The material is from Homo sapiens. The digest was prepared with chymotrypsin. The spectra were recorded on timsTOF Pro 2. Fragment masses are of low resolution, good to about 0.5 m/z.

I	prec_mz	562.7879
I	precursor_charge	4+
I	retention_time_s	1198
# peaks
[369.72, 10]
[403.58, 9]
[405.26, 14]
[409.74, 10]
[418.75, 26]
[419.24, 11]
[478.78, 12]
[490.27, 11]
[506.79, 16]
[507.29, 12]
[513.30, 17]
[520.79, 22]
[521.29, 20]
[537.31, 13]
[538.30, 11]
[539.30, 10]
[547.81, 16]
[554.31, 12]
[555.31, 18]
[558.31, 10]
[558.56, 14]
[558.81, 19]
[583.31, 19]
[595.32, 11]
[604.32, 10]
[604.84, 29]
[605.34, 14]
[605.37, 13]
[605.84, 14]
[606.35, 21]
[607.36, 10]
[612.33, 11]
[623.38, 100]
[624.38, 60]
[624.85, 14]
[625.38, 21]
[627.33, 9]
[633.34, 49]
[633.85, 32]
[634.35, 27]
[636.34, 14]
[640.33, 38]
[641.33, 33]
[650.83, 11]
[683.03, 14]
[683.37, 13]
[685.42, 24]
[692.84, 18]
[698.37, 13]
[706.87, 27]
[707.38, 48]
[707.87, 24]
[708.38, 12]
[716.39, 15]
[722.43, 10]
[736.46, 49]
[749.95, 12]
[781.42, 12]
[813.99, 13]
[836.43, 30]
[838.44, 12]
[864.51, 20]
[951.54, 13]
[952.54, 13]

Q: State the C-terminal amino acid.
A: L/I = leucine or isoleucine.

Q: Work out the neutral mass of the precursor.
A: The value is 2247.122 Da, the product of (m/z − 1.00728) and 4.

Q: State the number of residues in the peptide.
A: 20 residues in total.

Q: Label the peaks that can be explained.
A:
* 623.38 = y5
* 736.46 = y6 +L
* 864.51 = y7 +Q
* 951.54 = y8 +S
* 604.84 = y10(2+) +PC(cam)
* 633.34 = y11(2+) +G
* 706.87 = y12(2+) +F
* 583.31 = b5
* 640.33 = b6 +G
* 836.43 = b8 +PV
* 418.75 = b8(2+)
* 520.79 = b10(2+) +FG
* 692.84 = b13(2+) +PC(cam)S
* 606.35 = y5-NH3
* 607.36 = y5-NH3 M+1

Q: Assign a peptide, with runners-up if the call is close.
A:
1) TTKDHGPVFGPC(cam)SQLPRHTL [99%]

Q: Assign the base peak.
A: The signal at m/z 623.38 corresponds to y5, namely the last 5 residues (PRHTL), charge 1+.

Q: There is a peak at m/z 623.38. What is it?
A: That peak, m/z 623.38, is y5: the last 5 residues (PRHTL), charge 1+.